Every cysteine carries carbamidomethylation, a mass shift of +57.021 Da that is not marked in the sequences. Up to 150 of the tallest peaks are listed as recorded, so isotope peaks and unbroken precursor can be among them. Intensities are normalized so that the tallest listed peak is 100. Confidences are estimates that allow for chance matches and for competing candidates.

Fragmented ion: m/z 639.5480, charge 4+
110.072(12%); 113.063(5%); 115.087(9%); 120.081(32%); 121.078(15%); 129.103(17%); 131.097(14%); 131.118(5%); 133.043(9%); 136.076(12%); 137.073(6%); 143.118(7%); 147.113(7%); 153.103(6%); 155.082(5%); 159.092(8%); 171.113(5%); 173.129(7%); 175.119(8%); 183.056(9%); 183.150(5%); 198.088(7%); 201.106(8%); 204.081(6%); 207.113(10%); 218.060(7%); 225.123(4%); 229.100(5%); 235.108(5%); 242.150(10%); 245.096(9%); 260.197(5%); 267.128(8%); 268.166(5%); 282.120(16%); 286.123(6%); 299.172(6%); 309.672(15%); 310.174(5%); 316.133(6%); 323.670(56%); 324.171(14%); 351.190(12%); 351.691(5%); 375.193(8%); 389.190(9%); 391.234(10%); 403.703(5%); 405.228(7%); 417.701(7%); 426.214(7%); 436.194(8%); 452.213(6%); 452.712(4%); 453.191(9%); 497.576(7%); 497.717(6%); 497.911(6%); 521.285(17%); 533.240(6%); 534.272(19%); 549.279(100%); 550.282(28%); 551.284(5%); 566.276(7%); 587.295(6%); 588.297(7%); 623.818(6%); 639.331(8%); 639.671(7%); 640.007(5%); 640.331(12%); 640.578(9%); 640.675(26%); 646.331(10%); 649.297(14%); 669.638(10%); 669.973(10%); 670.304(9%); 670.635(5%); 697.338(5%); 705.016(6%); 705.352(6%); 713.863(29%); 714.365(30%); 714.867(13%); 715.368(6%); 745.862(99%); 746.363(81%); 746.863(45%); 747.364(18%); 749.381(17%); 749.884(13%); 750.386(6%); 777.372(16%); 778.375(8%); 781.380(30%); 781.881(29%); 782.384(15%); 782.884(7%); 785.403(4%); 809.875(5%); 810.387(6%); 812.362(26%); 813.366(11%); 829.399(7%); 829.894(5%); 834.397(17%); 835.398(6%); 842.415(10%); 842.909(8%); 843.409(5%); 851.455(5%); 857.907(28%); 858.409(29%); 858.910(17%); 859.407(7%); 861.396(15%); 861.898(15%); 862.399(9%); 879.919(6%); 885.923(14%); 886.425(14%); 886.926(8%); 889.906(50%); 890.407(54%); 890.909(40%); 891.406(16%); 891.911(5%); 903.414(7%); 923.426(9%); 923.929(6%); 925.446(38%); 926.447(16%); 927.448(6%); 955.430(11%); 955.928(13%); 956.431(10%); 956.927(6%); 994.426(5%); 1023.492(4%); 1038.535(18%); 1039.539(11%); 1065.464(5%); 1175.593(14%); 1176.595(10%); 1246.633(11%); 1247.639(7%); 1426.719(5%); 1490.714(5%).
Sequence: SGHPGLPMGCAPM[+15.9949]AHILYDEVMR - confident
Modified residues: oxidation on M13
Chemical formula: C109H171N31O32S4
Error: +1.6 ppm
From protein: Transketolase-1, chloroplastic (TKL-1, Q8RWV0)
Taxon: Arabidopsis thaliana
Observed mass: 2554.163 Da
Order taken from the database: S1-H3, P4-G5, V21-M22
Identified fragments:
ion	m/z
imm(H)	110.07
imm(C(cam))	133.04
imm(Y)	136.08
int. GL-CO	143.12
int. PG	155.08
int. GL	171.11
y1+	175.12
int. PM-CO	201.11
int. GC	218.06
int. PM	229.10
int. PM[+15.9949]	245.10
int. PGL	268.17
b3+	282.12
int. PMG	286.12
int. APM[+15.9949]	316.13
b7++	323.67
b7++ isotope	324.17
b8++	389.19
y3+	405.23
b9++	417.70
b5+	436.19
int. PM[+15.9949]AH	453.19
y12+++	497.58
b10++	497.72
y12+++ isotope	497.91
a6+	521.29
b11++	533.24
y4+	534.27
b6+	549.28
b6+ isotope	550.28
b6+ 2nd isotope	551.28
int. PM[+15.9949]AHI	566.28
y9++	588.30
y10++	623.82
b7+	646.33
y5+	649.30
y17+++	669.64
y17+++ isotope	669.97
y17+++ 2nd isotope	670.30
y17+++ 3rd isotope	670.64
y11++	697.34
y12-CH4SO++	713.86
y12-CH4SO++ isotope	714.37
y12-CH4SO++ 2nd isotope	714.87
y12-CH4SO++ 3rd isotope	715.37
y12++	745.86
y12++ isotope	746.36
y12++ 2nd isotope	746.86
y12++ 3rd isotope	747.36
a8+	749.38
a8+ isotope	750.39
b8+	777.37
b8+ isotope	778.38
y13++	781.38
y13++ isotope	781.88
y13++ 2nd isotope	782.38
y13++ 3rd isotope	782.88
y6+	812.36
y6+ isotope	813.37
y14-CH4SO++	829.40
y14-CH4SO++ isotope	829.89
b9+	834.40
b9+ isotope	835.40
y15-CH4SO++	857.91
y15-CH4SO++ isotope	858.41
y15-CH4SO++ 2nd isotope	858.91
y15-CH4SO++ 3rd isotope	859.41
y14++	861.40
y14++ isotope	861.90
y14++ 2nd isotope	862.40
y15++	889.91
y15++ isotope	890.41
y15++ 2nd isotope	890.91
y15++ 3rd isotope	891.41
y16-CH4SO++	923.43
y16-CH4SO++ isotope	923.93
y7+	925.45
y7+ isotope	926.45
y7+ 2nd isotope	927.45
y16++	955.43
y16++ isotope	955.93
y16++ 2nd isotope	956.43
y16++ 3rd isotope	956.93
b10+	994.43
y8+	1038.54
y8+ isotope	1039.54
b11+	1065.46
y9+	1175.59
y9+ isotope	1176.60
y10+	1246.63
y10+ isotope	1247.64
y12-CH4SO+	1426.72
y12+	1490.71

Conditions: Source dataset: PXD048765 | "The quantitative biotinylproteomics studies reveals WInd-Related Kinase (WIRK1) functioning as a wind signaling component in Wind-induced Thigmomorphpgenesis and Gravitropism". Material from Arabidopsis thaliana was analysed. The spectra were recorded on Orbitrap Fusion Lumos.